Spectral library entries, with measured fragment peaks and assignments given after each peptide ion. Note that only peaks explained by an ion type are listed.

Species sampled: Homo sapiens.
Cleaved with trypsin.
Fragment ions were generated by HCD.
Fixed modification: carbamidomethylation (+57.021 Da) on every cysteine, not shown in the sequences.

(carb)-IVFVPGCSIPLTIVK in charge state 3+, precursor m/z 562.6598
120.0807 35 immonium F
129.1021 78 a1
130.0861 7 y1-NH3
133.0430 5 immonium C(cam)
147.1124 13 y1
155.0812 6 int PG
157.0968 71 b1
183.1488 6 int IP-CO
185.1646 8 int IV-CO
211.1439 6 int IP
213.1589 6 int IV
215.1401 6 int LT
219.1491 13 int VF-CO
246.1794 6 y2
247.1434 21 int VF
256.1647 49 b2
294.1803 6 int PLT-H2O
312.1910 9 int PLT
315.1115 16 int PGC
335.7274 19 y6++
402.1436 12 int PGCS
403.2327 35 b3
425.2753 9 int IPLT
460.3121 9 y4
502.3004 13 b4
515.2235 7 int PGCSI
592.8377 45 y11++
642.3710 6 y12++
670.4479 100 y6
783.5346 5 y7
870.5705 10 y8
1087.6174 8 y10
1184.6687 10 y11
Est. probability: 0.99

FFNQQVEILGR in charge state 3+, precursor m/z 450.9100
101.0718 14 immonium Q
102.0557 18 immonium E
112.0876 7 immonium R-NH3
120.0812 100 immonium F
158.0931 21 y1-NH3
175.1198 47 y1
199.1811 11 int IL-CO
201.1240 6 int VE-CO
215.1144 26 y2-NH3
215.1395 22 int EI-CO
227.1753 6 int IL
229.1185 9 int VE
232.1409 45 y2
243.1092 27 int NQ
243.1344 11 int EI
262.1187 10 int FN
267.1497 40 a2
295.1443 24 b2
328.1984 18 y3-NH3
345.2252 60 y3
371.1684 10 int NQQ
390.1783 11 int FNQ
409.1881 17 b3
458.3095 78 y4
520.2183 7 b4-NH3
537.2478 18 b4
569.3410 30 y5-H2O
587.3525 89 y5
648.2818 8 b5-NH3
665.3043 11 b5
686.4200 18 y6
Est. probability: 0.99

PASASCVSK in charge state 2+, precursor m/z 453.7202
101.1076 10 immonium K
129.1019 100 y1-H2O
130.0858 9 y1-NH3
141.1017 59 a2
147.1125 15 y1
169.0966 40 b2
216.1339 5 y2-H2O
234.1439 14 y2
256.1291 7 b3
309.1559 2 b4-H2O
327.1637 2 b4
333.2129 4 y3
396.1867 3 b5-H2O
414.1953 2 b5
444.7149 10 precursor-H2O++
493.2405 2 y4
574.2283 4 b6
580.2739 7 y5
651.3121 8 y6
738.3425 64 y7
791.3699 4 y8-H2O
809.3803 47 y8
Est. probability: 0.99